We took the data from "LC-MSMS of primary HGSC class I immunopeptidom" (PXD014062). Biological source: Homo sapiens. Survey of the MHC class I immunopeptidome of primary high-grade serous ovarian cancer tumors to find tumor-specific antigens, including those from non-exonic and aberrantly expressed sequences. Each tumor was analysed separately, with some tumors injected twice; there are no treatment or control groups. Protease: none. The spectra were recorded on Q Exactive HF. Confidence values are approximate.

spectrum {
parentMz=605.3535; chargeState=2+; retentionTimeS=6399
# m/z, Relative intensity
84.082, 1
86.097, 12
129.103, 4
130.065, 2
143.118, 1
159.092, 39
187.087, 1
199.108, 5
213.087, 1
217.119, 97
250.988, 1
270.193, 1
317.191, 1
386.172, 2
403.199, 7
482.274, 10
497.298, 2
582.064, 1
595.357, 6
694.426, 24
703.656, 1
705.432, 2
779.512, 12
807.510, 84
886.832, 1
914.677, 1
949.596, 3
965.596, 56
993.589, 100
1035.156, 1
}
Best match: RIPDIVLWPT
Conf.: 99%
Other candidates: none found
PTMs: none
Elemental formula: C58H92N14O14
Calculated monoisotopic mass: 1208.6917 Da
Share of listed intensity explained: 95%
Cleavages seen: 6 of 9
Protein match: Alkyldihydroxyacetonephosphate synthase, peroxisomal (AGPS, O00116)
Species: Homo sapiens
Stretches of unproven order: R1-I2, P3-D4, P9-T10
Ions assigned: 86.097 (imm L/I) | 159.092 (imm W) | 199.108 (y2-H2O) | 213.087 (internal PD) | 217.119 (y2) | 270.193 (b2) | 403.199 (y3) | 482.274 (b4) | 497.298 (b8²⁺) | 595.357 (b5) | 694.426 (b6) | 779.512 (a7) | 807.510 (b7) | 965.596 (a8) | 993.589 (b8)